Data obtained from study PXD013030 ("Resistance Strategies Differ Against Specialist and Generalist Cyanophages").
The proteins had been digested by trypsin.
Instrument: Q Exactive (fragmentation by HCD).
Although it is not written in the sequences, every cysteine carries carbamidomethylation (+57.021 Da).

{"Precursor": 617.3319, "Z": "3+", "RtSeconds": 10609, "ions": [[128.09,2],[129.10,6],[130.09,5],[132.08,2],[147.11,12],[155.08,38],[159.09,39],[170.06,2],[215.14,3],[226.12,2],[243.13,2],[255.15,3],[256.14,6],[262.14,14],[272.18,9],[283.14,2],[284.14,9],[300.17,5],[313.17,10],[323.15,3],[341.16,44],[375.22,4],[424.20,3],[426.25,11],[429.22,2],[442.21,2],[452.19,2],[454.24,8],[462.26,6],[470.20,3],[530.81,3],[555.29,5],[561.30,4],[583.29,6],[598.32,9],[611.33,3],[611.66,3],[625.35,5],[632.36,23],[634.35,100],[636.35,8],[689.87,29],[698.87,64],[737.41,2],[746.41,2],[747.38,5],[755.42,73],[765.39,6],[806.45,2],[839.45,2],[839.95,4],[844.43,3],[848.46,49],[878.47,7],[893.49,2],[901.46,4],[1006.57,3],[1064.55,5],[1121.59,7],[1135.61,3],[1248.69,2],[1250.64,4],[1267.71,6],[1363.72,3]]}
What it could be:
  GPWLEPLRGPN(+0.98)GLSLDK 98%
Modifications: deamidation on N11; Calculated mass: 1848.9734 Da; Cleavages seen: 12 of 16; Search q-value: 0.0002; Order not shown by the fragments: P6-R8, G9-P10, G12-L13
Annotated peaks: 147.11 y1, 262.14 y2, 375.22 y3, 462.26 y4, 632.36 y6, 747.38 y7, 901.46 y9, 1267.71 y12, 634.35 y12++, 698.87 y13++, 755.42 y14++, 848.46 y15++, 598.32 y16+++, 155.08 b2, 341.16 b3, 454.24 b4, 583.29 b5, 129.10 y1-H2O, 130.09 y1-NH3, 625.35 y12-H2O++, 689.87 y13-H2O++, 746.41 y14-H2O++, 839.45 y15-H2O++, 839.95 y15-NH3++, 323.15 b3-H2O, 313.17 a3, 426.25 a4, 555.29 a5, 611.33 p-H2O+++, 611.66 p-NH3+++, 215.14 internal-LE-CO, 243.13 internal-LE, 256.14 internal-PW-CO, 272.18 internal-WL-CO, 284.14 internal-PW, 300.17 internal-WL, 429.22 internal-WLE, 636.35 internal-PLRGPN(+0.98), 159.09 W immonium